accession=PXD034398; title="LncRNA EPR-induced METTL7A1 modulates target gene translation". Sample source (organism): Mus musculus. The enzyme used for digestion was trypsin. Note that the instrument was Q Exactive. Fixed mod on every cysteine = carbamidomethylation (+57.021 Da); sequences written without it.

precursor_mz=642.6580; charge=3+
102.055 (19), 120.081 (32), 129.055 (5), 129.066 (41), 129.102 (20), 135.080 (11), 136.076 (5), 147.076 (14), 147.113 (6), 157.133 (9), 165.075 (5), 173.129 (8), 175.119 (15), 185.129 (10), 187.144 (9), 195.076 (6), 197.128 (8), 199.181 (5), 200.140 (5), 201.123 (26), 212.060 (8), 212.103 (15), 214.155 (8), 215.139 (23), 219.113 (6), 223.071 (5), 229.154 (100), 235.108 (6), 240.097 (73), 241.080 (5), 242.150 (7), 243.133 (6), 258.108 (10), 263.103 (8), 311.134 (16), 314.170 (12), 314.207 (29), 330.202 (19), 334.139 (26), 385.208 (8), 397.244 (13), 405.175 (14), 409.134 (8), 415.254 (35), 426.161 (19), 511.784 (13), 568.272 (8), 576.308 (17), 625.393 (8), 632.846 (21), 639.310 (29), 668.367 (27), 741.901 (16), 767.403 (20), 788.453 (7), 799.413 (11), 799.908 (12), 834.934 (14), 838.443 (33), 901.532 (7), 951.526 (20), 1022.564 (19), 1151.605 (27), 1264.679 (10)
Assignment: EQADFAIEALAKATYER [low, 50%]; EQADFALEALAKATYER [low, 50%]
The sequence fits with Ile and with Leu.
Peak annotations (best match): 102.06 (a1), 120.08 (imm. F), 136.08 (imm. Y), 157.13 (int AI-CO), 175.12 (y1), 185.13 (int AI), 200.14 (int AK), 215.14 (int IE-CO), 219.11 (int FA), 235.11 (int DF-CO), 240.10 (b2-H2O), 241.08 (b2-NH3), 243.13 (int IE), 258.11 (b2), 263.10 (int DF), 311.13 (b3-H2O), 314.17 (int AIE), 334.14 (int ADF), 385.21 (int AIEA), 405.18 (int ADFA), 426.16 (b4-H2O), 511.78 (y9^2), 568.27 (y4), 576.31 (y10^2), 632.85 (y11^2), 639.31 (y5), 668.37 (y12^2), 741.90 (y13^2), 767.40 (y6), 799.41 (y14^2), 799.91 (y14^2 M+1), 834.93 (y15^2), 838.44 (y7), 951.53 (y8), 1022.56 (y9), 1151.61 (y10), 1264.68 (y11)